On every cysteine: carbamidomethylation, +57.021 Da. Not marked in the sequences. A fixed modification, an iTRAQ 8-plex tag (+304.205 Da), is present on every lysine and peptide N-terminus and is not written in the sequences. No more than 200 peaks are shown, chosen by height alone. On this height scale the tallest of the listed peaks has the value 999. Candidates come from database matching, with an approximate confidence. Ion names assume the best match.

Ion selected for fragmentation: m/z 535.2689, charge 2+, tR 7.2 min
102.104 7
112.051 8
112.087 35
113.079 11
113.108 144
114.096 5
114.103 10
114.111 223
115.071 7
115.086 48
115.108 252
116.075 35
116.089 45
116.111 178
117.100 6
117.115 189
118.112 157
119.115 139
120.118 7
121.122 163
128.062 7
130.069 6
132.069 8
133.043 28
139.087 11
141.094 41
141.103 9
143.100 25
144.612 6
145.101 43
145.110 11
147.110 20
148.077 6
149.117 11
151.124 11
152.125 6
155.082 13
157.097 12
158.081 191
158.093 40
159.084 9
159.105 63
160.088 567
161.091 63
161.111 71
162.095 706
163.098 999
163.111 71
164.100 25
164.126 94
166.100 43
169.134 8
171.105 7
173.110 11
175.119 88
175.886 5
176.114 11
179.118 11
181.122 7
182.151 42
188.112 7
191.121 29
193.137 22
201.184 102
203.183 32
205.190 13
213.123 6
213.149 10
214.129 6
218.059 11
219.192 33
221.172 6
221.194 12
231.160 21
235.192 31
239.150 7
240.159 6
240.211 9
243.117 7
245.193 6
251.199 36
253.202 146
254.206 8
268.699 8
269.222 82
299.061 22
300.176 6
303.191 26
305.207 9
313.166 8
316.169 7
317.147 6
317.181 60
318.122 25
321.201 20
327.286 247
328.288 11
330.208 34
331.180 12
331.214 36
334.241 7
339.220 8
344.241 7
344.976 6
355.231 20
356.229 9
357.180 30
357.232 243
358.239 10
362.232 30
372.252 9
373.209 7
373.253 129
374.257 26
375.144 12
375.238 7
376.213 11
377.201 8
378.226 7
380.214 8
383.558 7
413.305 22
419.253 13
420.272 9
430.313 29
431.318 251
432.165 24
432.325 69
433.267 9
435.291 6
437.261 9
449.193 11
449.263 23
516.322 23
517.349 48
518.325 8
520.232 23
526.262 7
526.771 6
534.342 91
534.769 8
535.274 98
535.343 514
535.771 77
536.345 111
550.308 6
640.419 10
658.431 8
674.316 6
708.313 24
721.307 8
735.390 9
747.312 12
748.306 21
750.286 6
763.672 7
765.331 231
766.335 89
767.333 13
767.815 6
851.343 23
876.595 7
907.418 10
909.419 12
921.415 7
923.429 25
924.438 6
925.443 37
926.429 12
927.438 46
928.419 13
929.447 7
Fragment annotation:
175.119  y1
449.193  y4
520.232  y5
708.313  y7
362.232  b1
449.263  b2
550.308  b3
735.390  b6
158.093  y1-NH3
318.122  y2-NH3
375.144  y3-NH3
432.165  y4-NH3
334.241  a1
526.262  parent-H2O^2
535.274  parent^2
112.087  imm. R-NH3
133.043  imm. C(cam)
113.108  reporter
114.103  reporter
114.111  reporter
115.108  reporter
116.111  reporter
117.115  reporter
118.112  reporter
119.115  reporter
120.118  reporter
121.122  reporter
535.771  parent^2+i
Assignment: GSTAGGCR (high, 90%)
Modified residues: only the fixed ones | Molecular formula: C34[13C]7H72N15[15N]O15S | Precursor error: -5.3 ppm | Intensity explained: 23%

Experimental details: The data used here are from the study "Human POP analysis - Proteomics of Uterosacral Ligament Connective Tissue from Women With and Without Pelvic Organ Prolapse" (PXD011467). The biological source of the sample is Homo sapiens. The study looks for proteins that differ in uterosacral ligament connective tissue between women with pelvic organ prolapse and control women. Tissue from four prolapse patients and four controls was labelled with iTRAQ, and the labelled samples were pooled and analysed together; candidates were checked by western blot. Conditions of this sample: material: uterosacral ligament connective tissue. The proteins underwent trypsin digestion. MS used: Q Exactive.